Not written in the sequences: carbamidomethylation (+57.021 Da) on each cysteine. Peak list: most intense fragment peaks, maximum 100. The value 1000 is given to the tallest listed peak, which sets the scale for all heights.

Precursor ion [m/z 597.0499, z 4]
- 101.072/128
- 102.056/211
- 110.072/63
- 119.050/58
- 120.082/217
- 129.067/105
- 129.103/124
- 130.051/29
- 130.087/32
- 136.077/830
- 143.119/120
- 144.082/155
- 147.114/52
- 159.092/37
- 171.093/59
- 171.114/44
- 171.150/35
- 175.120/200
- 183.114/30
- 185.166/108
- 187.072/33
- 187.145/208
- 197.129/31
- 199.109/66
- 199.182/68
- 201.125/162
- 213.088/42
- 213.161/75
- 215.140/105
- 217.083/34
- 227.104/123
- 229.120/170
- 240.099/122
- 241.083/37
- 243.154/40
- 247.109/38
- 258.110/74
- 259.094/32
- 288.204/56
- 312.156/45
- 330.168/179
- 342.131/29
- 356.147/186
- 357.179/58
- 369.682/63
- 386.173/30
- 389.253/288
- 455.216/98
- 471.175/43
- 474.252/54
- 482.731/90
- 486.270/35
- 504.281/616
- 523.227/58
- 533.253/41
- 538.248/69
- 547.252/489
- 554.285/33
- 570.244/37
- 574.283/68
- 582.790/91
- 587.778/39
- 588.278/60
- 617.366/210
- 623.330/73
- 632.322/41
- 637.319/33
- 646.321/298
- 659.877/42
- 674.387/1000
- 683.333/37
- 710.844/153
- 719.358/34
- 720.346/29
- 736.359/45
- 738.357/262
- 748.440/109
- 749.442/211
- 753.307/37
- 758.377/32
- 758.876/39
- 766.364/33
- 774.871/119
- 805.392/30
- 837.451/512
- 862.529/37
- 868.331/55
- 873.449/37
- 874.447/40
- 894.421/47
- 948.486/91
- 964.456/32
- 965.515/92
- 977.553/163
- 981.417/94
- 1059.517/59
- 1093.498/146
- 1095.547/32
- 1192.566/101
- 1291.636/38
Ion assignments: [(175.120, "y1"), (288.204, "y2"), (389.253, "y3"), (504.281, "y4"), (617.366, "y5"), (674.387, "y6"), (837.451, "y7"), (965.515, "y8"), (623.330, "b6"), (738.357, "b7"), (369.682, "b7++"), (964.456, "b9"), (482.731, "b9++"), (1093.498, "b10"), (547.252, "b10++"), (1192.566, "b11"), (1291.636, "b12"), (646.321, "b12++"), (710.844, "b13++"), (774.871, "b14++"), (486.270, "y4-H2O"), (948.486, "y8-NH3"), (474.252, "y8-H2O++"), (199.109, "b2-NH3"), (720.346, "b7-H2O"), (538.248, "b10-H2O++"), (587.778, "b11-H2O++"), (588.278, "b11-NH3++"), (637.319, "b12-H2O++"), (766.364, "b14-NH3++"), (143.119, "GI-CO internal"), (171.114, "GI internal"), (187.145, "TI-CO internal"), (197.129, "TI-H2O internal"), (201.125, "EV-CO internal"), (213.088, "DP internal"), (215.140, "TI internal"), (217.083, "DT internal"), (227.104, "PE internal"), (229.120, "EV internal"), (240.099, "EQ-H2O internal"), (241.083, "EE-H2O internal"), (258.110, "EQ internal"), (259.094, "EE internal"), (312.156, "VDP internal"), (330.168, "IDT internal"), (342.131, "DPE internal"), (356.147, "PEE internal"), (357.179, "VEQ internal"), (455.216, "PEEV internal"), (471.175, "DPEE internal"), (554.285, "PEEVV internal"), (683.333, "PEEVVE internal"), (101.072, "Imm-Q"), (102.056, "Imm-E"), (110.072, "Imm-H"), (136.077, "Imm-Y")]
First choice: SKHNGVDPEEVVEQYGIDTIR
Certainty: 0.99
Modifications: none
Chemical formula: C102H161N29O37
Intensity explained: 75%
Protein's organism: Homo sapiens
Order not shown by the fragments: S1-V6, P8-E9

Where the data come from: Taxon: Homo sapiens. Recorded for this sample: material: kidney tissue; method: LC-MS/MS, Q Exactive HF. Digested with trypsin. The peptide ions were fragmented by HCD.